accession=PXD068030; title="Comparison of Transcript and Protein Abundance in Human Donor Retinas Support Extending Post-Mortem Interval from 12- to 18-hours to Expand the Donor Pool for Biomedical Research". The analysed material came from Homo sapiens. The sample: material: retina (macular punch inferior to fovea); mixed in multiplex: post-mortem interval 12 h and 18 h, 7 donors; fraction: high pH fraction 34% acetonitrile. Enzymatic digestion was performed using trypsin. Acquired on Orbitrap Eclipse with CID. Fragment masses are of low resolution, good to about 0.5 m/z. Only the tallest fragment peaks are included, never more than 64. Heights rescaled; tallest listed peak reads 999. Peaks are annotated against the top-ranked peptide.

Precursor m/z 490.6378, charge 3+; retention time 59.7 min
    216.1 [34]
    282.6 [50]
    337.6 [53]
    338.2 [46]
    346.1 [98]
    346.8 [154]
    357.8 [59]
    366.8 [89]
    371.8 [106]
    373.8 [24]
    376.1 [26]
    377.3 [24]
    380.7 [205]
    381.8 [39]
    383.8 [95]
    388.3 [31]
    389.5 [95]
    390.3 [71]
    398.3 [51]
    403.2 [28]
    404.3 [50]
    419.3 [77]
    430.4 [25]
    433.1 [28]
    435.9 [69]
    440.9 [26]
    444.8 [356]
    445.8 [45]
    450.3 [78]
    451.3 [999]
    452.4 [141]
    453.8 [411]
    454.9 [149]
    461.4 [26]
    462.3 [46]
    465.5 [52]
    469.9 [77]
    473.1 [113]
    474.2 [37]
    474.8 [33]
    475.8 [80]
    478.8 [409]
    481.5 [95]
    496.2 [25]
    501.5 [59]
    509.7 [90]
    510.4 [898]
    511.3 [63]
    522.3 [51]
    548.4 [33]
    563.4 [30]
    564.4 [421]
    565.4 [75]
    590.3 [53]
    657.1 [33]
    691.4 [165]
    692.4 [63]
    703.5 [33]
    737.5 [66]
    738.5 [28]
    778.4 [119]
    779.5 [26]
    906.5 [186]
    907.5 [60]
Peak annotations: 346.8 (y3++); 380.7 (b4-H2O++); 404.3 (b1); 440.9 (y5++); 444.8 (b5-H2O++); 451.3 (y1); 452.4 (y1 iso1); 453.8 (b5++); 510.4 (b6++); 564.4 (y2); 565.4 (y2 iso1); 590.3 (b2); 691.4 (b3); 778.4 (b4); 906.5 (b5); 907.5 (b5 iso1)
Likeliest peptide: (tmtpro)-VWTSQLK(tmtpro) 0.90 / (tmtpro)-FIQSAAPK(tmtpro) 0.05
More than one sequence is compatible with the scan.
Calculated mass: 1468.8899 Da
Mass error: +1.1 ppm
Matched intensity: 59%
Cleavages seen: 6 of 6
Order taken from the database: none